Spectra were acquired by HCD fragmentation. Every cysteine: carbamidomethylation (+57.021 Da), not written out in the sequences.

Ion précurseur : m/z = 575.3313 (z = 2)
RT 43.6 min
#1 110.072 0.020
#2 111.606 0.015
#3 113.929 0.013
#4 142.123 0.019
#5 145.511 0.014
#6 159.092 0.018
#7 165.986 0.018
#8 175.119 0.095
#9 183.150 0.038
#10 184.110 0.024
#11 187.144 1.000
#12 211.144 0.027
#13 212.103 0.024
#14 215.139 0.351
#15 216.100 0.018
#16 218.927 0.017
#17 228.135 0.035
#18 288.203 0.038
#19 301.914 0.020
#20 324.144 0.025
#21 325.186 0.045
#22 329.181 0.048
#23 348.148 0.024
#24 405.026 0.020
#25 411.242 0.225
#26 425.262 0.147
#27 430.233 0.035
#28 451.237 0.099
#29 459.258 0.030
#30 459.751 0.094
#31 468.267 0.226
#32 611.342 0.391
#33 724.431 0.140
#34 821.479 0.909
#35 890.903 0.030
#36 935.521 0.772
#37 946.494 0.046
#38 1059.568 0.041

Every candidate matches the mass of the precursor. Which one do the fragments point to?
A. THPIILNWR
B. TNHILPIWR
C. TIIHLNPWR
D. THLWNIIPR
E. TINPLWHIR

TINPLWHIR, listed as E. Matches (b and y ions) = 1 for A, 2 for B, 4 for C, 1 for D and 11 for E.

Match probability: 0.99
Identified fragments:
- 187.144: a(2)
- 821.479: y(6)
- 935.521: y(7)
- 611.342: y(4)
- 215.139: b(2)
- 468.267: y(7)++
- 411.242: y(6)++
- 425.262: y(3)
- 724.431: y(5)
- 175.119: y(1)
- 459.751: y(7)-NH3++
- 329.181: b(3)
- 325.186: internal-INP
- 183.150: internal-PL-CO
- 288.203: y(2)
- 228.135: internal-IN
- 211.144: internal-PL
- 324.144: internal-WH
- 212.103: internal-NP
- 184.110: internal-NP-CO
- 110.072: imm. H
- 159.092: imm. W